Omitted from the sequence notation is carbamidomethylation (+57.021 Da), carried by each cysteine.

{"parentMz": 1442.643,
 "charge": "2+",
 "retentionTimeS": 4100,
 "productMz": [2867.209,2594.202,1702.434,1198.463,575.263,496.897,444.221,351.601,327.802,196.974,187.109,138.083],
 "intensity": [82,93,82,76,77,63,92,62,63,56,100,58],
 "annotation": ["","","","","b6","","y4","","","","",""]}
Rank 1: TTDVTGSVESVETDKGEETNMVMPGDR, 60%
Precursor neutral mass: 2883.271 Da

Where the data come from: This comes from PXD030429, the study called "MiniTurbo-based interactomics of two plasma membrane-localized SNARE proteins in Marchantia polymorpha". The sample under study is from Marchantia polymorpha. The protease used was trypsin. MS2 spectra: HCD, acquired on Q Exactive.